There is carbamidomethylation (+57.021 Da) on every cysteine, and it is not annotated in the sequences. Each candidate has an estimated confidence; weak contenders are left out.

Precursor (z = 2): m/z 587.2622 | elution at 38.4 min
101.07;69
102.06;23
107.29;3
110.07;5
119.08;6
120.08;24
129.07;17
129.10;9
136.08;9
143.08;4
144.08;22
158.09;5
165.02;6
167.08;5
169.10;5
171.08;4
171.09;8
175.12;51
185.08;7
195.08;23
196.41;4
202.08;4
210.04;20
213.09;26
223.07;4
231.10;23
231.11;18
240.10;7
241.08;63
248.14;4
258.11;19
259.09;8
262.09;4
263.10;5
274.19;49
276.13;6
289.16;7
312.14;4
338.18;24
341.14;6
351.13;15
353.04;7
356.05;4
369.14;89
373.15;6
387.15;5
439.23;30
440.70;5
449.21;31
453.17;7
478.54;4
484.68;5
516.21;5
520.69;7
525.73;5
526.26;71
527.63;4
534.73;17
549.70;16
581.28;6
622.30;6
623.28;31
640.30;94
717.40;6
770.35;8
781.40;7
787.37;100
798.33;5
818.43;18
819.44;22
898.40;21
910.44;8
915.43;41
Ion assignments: y1 at 175.12, y2 at 338.18, y3 at 439.23, y4 at 526.26, y5 at 640.30, y6 at 787.37, y7 at 915.43, b2 at 259.09, b3 at 387.15, y1-NH3 at 158.09, y5-H2O at 622.30, y5-NH3 at 623.28, y5-NH3²⁺ at 312.14, y6-NH3 at 770.35, y7-NH3 at 898.40, y7-H2O²⁺ at 449.21, b2-H2O at 241.08, b3-H2O at 369.14, b4-H2O at 516.21, a1 at 102.06, a2 at 231.10, internal-NS at 202.08, internal-EQ-H2O at 240.10, internal-QF-CO at 248.14, internal-EQ at 258.11, internal-QF at 276.13, imm Q at 101.07, imm F at 120.08, imm Y at 136.08
Candidates:
#1 EEQFNSTYR 99%
Modifications: none
Formula: C50H72N14O19
Monoisotopic mass: 1172.5098 Da
Precursor error: +0.0 ppm
Matched intensity: 66%

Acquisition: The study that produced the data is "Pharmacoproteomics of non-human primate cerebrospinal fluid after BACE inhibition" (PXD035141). The sample is from Macaca mulatta. Experimental condition: material: cerebrospinal fluid. Protein cleavage by trypsin. Acquired on Q Exactive with HCD.